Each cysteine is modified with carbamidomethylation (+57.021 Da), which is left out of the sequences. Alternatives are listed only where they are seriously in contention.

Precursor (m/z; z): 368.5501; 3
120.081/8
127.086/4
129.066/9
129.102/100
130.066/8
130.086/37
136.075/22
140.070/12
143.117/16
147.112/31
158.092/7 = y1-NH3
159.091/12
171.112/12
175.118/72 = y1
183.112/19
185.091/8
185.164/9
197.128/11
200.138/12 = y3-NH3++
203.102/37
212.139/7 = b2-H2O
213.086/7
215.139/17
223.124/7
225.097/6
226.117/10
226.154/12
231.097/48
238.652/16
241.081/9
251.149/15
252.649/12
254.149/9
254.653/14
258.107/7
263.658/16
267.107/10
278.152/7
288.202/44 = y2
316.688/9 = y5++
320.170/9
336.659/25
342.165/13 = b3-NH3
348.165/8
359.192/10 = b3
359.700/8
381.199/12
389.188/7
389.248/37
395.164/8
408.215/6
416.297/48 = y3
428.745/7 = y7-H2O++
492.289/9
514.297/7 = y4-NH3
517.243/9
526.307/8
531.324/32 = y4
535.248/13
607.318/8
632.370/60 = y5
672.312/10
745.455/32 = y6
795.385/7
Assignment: KTEITDKLR, probability 0.99
Modified residues: none
Formula: C47H86N14O16
Calculated monoisotopic mass: 1102.6346 Da
Mass error: -5.6 ppm
Explained intensity: 32%
Cleavages seen: 6 of 8
Source protein: RuvB-like 1 (Ruvbl1, P60122)
Location: 268-276
Residues whose order the peaks leave open: K1-E3

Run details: The specimen is from Mus musculus. Experimental condition: material: male germ cells; fraction: fraction 2. Digestion enzyme: trypsin. Run on Q Exactive HF, fragmented with HCD.